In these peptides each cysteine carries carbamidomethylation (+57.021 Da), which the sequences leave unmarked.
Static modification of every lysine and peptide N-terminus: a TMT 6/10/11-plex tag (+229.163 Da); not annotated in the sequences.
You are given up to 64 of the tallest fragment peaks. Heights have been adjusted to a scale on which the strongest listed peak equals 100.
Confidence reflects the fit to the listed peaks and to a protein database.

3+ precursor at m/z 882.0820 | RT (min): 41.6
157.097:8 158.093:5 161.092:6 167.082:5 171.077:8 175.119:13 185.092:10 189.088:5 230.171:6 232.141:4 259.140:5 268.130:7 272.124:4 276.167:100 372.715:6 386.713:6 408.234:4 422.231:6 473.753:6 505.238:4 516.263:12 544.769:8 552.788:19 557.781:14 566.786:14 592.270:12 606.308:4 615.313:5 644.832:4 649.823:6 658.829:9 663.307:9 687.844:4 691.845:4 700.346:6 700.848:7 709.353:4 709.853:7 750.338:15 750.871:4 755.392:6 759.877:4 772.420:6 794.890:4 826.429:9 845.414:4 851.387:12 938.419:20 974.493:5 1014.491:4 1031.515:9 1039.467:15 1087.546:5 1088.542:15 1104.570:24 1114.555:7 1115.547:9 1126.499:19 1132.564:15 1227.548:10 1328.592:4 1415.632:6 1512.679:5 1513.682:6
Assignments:
175.12,y1
276.17,y2
505.24,y5
592.27,y6
663.31,y7
750.34,y8
851.39,y9
938.42,y10
1039.47,y11
1126.50,y12
1227.55,y13
1328.59,y14
1415.63,y15
1512.68,y16
772.42,b4
386.71,b4^2
422.23,b5^2
974.49,b6
1031.52,b7
516.26,b7^2
1132.56,b8
566.79,b8^2
615.31,b9^2
658.83,b10^2
709.35,b11^2
759.88,b12^2
158.09,y1-NH3
259.14,y2-NH3
755.39,b4-NH3
826.43,b5-NH3
1014.49,b7-NH3
1114.56,b8-H2O
1115.55,b8-NH3
557.78,b8-H2O^2
606.31,b9-H2O^2
649.82,b10-H2O^2
700.35,b11-H2O^2
750.87,b12-H2O^2
1104.57,a8
157.10,int. PS-CO
161.09,int. ST-CO
167.08,int. PS-H2O
171.08,int. ST-H2O
185.09,int. PS
189.09,int. ST
230.17,cleaved tag
700.85,b11-H2O^2 isotope
709.85,b11^2 isotope
1513.68,y16 isotope
First choice: QREEAMGTPSTTSTSTSASGGDTR - high
Mods: only the fixed ones | Formula: C100[13C]4H175N32[15N]O45S | Error: -0.1 ppm | Observed mass: 2643.224 Da | Stretches of unproven order: Q1-E4, G20-D22

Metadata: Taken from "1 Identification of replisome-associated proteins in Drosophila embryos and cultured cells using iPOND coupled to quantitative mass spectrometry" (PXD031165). organism=Drosophila melanogaster. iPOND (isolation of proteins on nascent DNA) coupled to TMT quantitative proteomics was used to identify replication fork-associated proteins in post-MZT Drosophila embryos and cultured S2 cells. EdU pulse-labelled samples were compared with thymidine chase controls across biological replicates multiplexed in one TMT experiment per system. Sample details: extract: iPOND streptavidin pull-down of EdU-labelled nascent chromatin; multiplexed conditions: EdU pulse and thymidine chase replicates. Proteolysis: trypsin. MS2 fragmentation method: HCD.